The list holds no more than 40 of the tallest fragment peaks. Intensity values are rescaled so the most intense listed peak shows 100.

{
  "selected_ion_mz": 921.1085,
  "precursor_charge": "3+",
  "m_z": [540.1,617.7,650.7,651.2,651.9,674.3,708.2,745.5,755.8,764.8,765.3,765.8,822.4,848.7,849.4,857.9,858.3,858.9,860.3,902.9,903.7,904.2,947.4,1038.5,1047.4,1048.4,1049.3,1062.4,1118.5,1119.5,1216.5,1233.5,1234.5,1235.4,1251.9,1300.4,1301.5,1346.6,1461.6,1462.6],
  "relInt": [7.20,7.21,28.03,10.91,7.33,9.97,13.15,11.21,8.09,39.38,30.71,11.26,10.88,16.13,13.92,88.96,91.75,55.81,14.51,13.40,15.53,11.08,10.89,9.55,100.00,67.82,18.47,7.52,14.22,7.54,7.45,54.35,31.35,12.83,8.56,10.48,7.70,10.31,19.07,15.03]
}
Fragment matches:
y(7): 745.5
y(8): 860.3
y(9): 947.4
y(11): 1118.5
y(12): 1233.5
y(12)^2+: 617.7
y(13): 1346.6
y(13)^2+: 674.3
y(14): 1461.6
y(17)^2+: 858.3
y(20)^2+: 1038.5
b(5): 540.1
b(9): 1047.4
b(12): 1300.4
b(12)^2+: 650.7
b(13)^2+: 708.2
b(14)^2+: 764.8
b(15)^2+: 822.4
b(24)^2+: 1251.9
y(12)-17: 1216.5
b(14)-18^2+: 755.8
y(17)-17^2+ or y(17)-18^2+: 849.4
b(9) isotope: 1048.4
y(11) isotope: 1119.5
y(12) isotope: 1234.5
b(12) isotope: 1301.5
y(14) isotope: 1462.6
Sequence: GNRPDFTMQPGVDIN(deam)GNSDGTVDILK (80%); alternatively GNRPDFTMQPGVDINGN(deam)SDGTVDILK (5%)
Protein: General transcription and DNA repair factor IIH subunit TFB1 (TFB1, P32776)

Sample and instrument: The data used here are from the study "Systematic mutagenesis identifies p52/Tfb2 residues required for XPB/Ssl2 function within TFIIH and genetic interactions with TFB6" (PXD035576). Material from Saccharomyces cerevisiae was analysed. Recorded for this sample: material: Rad3-protein A immunoprecipitate (TFIIH) from whole-cell extract; medium: CSM minus leucine; extract: IgG pull-down, TEV elution, trypsin digest. The digest was prepared with trypsin. The data come from Orbitrap Eclipse. Fragments were measured at unit resolution, so match them within 0.5 m/z.